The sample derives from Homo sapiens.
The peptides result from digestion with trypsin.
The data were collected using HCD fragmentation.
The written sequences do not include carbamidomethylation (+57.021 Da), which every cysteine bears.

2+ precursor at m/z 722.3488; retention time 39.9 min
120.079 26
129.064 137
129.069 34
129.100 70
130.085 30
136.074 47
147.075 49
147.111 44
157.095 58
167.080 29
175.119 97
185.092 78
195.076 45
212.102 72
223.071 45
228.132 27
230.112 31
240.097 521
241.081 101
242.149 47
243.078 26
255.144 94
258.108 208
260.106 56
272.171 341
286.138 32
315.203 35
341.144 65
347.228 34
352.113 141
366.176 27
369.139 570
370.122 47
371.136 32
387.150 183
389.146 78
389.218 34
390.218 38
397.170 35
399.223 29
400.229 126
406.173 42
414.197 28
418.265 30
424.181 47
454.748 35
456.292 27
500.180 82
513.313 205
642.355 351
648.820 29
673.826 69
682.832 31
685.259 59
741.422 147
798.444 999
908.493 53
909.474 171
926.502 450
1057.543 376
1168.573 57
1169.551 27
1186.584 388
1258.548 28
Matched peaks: y1 +R 175.12; y2 +P 272.17; y3 +Q 400.23; y4 +L 513.31; y5 +E 642.36; y6 +V 741.42; y7 +G 798.44; y8 +Q 926.50; y9 +M 1057.54; y10 +E 1186.58; b2 +EQ 258.11; b3 +E 387.15; y2-NH3 255.14; y8-H2O 908.49; y8-NH3 909.47; y8-H2O++ 454.75; y10-H2O 1168.57; y10-NH3 1169.55; y11-H2O++ 648.82; b2-H2O 240.10; b2-NH3 241.08; b3-H2O 369.14; b3-NH3 370.12; b4-H2O 500.18; b6-H2O 685.26; a2 230.11; int GV-CO 129.10; int GV 157.10; int LQ 242.15; int MQ 260.11; int GVE 286.14; int QEM-H2O 371.14; int QEM 389.15; int GVEL 399.22; int QGVE 414.20
Best match: EQEMQGVELQPR
Estimated confidence: 99%
Error: +0.5 ppm
Intensity explained: 82%
Protein: Pericentrin (PCNT, O95613)
Position in protein: 2464-2475
Taxon: Homo sapiens
Neutral mass: 1442.683 Da